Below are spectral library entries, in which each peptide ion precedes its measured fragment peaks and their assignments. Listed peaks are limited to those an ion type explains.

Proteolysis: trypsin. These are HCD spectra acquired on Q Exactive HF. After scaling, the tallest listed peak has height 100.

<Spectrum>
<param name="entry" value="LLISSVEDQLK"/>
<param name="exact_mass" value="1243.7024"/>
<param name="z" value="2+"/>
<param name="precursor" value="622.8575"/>
<peak_list>
<p mz="101.071" intensity="6" label="immonium Q"/>
<p mz="102.055" intensity="3" label="immonium E"/>
<p mz="129.102" intensity="17" label="y1-H2O"/>
<p mz="130.086" intensity="8" label="y1-NH3"/>
<p mz="147.112" intensity="15" label="y1"/>
<p mz="199.179" intensity="100" label="a2"/>
<p mz="227.174" intensity="60" label="b2"/>
<p mz="260.195" intensity="6" label="y2"/>
<p mz="355.123" intensity="3" label="EDQ-H2O internal"/>
<p mz="371.227" intensity="6" label="y3-NH3"/>
<p mz="373.134" intensity="5" label="EDQ internal"/>
<p mz="388.252" intensity="8" label="y3"/>
<p mz="403.180" intensity="4" label="SSVE internal"/>
<p mz="503.278" intensity="12" label="y4"/>
<p mz="632.321" intensity="14" label="y5"/>
<p mz="731.387" intensity="8" label="y6"/>
<p mz="818.419" intensity="25" label="y7"/>
<p mz="887.447" intensity="3" label="y8-H2O"/>
<p mz="905.453" intensity="69" label="y8"/>
<p mz="1000.528" intensity="3" label="y9-H2O"/>
<p mz="1018.536" intensity="43" label="y9"/>
<p mz="1131.611" intensity="4" label="y10"/>
</peak_list>
</Spectrum>
Confidence: 90%

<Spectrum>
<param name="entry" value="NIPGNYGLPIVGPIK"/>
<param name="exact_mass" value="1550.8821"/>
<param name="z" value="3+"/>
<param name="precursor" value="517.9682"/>
<peak_list>
<p mz="127.086" intensity="6" label="PG-CO internal"/>
<p mz="129.102" intensity="9" label="y1-H2O"/>
<p mz="130.086" intensity="10" label="y1-NH3"/>
<p mz="136.075" intensity="16" label="immonium Y"/>
<p mz="147.112" intensity="14" label="y1"/>
<p mz="155.081" intensity="14" label="PG internal"/>
<p mz="183.148" intensity="37" label="IP-CO internal"/>
<p mz="200.138" intensity="100" label="a2"/>
<p mz="211.143" intensity="14" label="IP internal"/>
<p mz="228.133" intensity="10" label="b2"/>
<p mz="250.118" intensity="3" label="NY-CO internal"/>
<p mz="254.149" intensity="3" label="VGP internal"/>
<p mz="260.196" intensity="3" label="y2"/>
<p mz="268.164" intensity="3" label="IPG internal"/>
<p mz="269.123" intensity="33" label="PGN internal"/>
<p mz="278.112" intensity="2" label="NY internal"/>
<p mz="310.211" intensity="3" label="PIV internal"/>
<p mz="325.186" intensity="1" label="b3"/>
<p mz="335.133" intensity="4" label="GNY internal"/>
<p mz="339.237" intensity="7" label="y3-H2O"/>
<p mz="357.247" intensity="16" label="y3"/>
<p mz="362.239" intensity="24" label="y7^2+"/>
<p mz="367.232" intensity="8" label="PIVG internal"/>
<p mz="414.269" intensity="37" label="y4"/>
<p mz="432.185" intensity="7" label="PGNY internal"/>
<p mz="448.216" intensity="1" label="NYGL internal"/>
<p mz="464.286" intensity="2" label="PIVGP internal"/>
<p mz="489.206" intensity="12" label="PGNYG internal"/>
<p mz="496.248" intensity="4" label="b5"/>
<p mz="513.337" intensity="45" label="y5"/>
<p mz="577.372" intensity="4" label="PIVGPI internal"/>
<p mz="602.291" intensity="8" label="PGNYGL internal"/>
<p mz="626.420" intensity="13" label="y6"/>
<p mz="654.372" intensity="2" label="y13-NH3^2+"/>
<p mz="662.881" intensity="2" label="y13^2+"/>
<p mz="688.337" intensity="5" label="a7"/>
<p mz="699.301" intensity="6" label="b7-NH3"/>
<p mz="716.332" intensity="11" label="b7"/>
<p mz="723.473" intensity="77" label="y7"/>
<p mz="801.420" intensity="1" label="a8"/>
<p mz="829.419" intensity="2" label="b8"/>
<p mz="836.553" intensity="4" label="y8"/>
<p mz="893.577" intensity="14" label="y9"/>
<p mz="1056.641" intensity="5" label="y10"/>
<p mz="1170.680" intensity="2" label="y11"/>
<p mz="1210.679" intensity="1" label="y12-NH3"/>
<p mz="1227.706" intensity="6" label="y12"/>
</peak_list>
</Spectrum>
Confidence: 99%

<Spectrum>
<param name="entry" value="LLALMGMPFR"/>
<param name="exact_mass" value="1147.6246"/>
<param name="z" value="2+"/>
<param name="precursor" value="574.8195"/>
<peak_list>
<p mz="104.052" intensity="3" label="immonium M"/>
<p mz="120.080" intensity="2" label="immonium F"/>
<p mz="157.133" intensity="14" label="LA-CO internal"/>
<p mz="158.092" intensity="1" label="y1-NH3"/>
<p mz="175.118" intensity="11" label="y1"/>
<p mz="185.128" intensity="9" label="LA internal"/>
<p mz="189.068" intensity="1" label="MG internal"/>
<p mz="199.179" intensity="86" label="a2"/>
<p mz="217.135" intensity="8" label="LM-CO internal"/>
<p mz="227.174" intensity="64" label="b2"/>
<p mz="245.129" intensity="5" label="LM internal"/>
<p mz="298.211" intensity="48" label="b3"/>
<p mz="302.152" intensity="2" label="LMG internal"/>
<p mz="305.159" intensity="2" label="y2-NH3"/>
<p mz="316.166" intensity="3" label="ALM internal"/>
<p mz="320.109" intensity="2" label="MGM internal"/>
<p mz="322.186" intensity="1" label="y2"/>
<p mz="373.188" intensity="2" label="ALMG internal"/>
<p mz="383.299" intensity="4" label="a4"/>
<p mz="402.211" intensity="27" label="y3-NH3"/>
<p mz="411.295" intensity="3" label="b4"/>
<p mz="419.238" intensity="19" label="y3"/>
<p mz="429.251" intensity="2" label="LALM internal"/>
<p mz="533.252" intensity="2" label="y4-NH3"/>
<p mz="550.278" intensity="8" label="y4"/>
<p mz="590.273" intensity="2" label="y5-NH3"/>
<p mz="607.299" intensity="66" label="y5"/>
<p mz="721.314" intensity="3" label="y6-NH3"/>
<p mz="738.339" intensity="76" label="y6"/>
<p mz="851.422" intensity="44" label="y7"/>
<p mz="922.459" intensity="100" label="y8"/>
<p mz="1035.542" intensity="10" label="y9"/>
</peak_list>
</Spectrum>
Confidence: 99%

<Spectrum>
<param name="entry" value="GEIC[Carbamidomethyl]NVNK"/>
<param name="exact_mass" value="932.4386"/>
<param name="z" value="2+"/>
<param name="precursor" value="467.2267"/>
<peak_list>
<p mz="102.055" intensity="11" label="immonium E"/>
<p mz="129.102" intensity="100" label="y1-H2O"/>
<p mz="130.086" intensity="33" label="y1-NH3"/>
<p mz="133.043" intensity="13" label="immonium C(cam)"/>
<p mz="147.113" intensity="42" label="y1"/>
<p mz="159.076" intensity="69" label="a2"/>
<p mz="187.071" intensity="40" label="b2"/>
<p mz="243.145" intensity="4" label="y2-H2O"/>
<p mz="244.129" intensity="10" label="y2-NH3"/>
<p mz="261.156" intensity="43" label="y2"/>
<p mz="300.155" intensity="7" label="b3"/>
<p mz="328.161" intensity="4" label="NVN internal"/>
<p mz="360.224" intensity="16" label="y3"/>
<p mz="374.149" intensity="14" label="C[Carbamidomethyl]NV internal"/>
<p mz="374.194" intensity="7" label="y6^2+"/>
<p mz="388.164" intensity="17" label="IC[Carbamidomethyl]N internal"/>
<p mz="457.240" intensity="5" label="y4-NH3"/>
<p mz="474.267" intensity="26" label="y4"/>
<p mz="487.233" intensity="5" label="IC[Carbamidomethyl]NV internal"/>
<p mz="488.192" intensity="6" label="C[Carbamidomethyl]NVN internal"/>
<p mz="617.269" intensity="10" label="y5-NH3"/>
<p mz="634.297" intensity="87" label="y5"/>
<p mz="747.381" intensity="44" label="y6"/>
</peak_list>
</Spectrum>
Confidence: 99%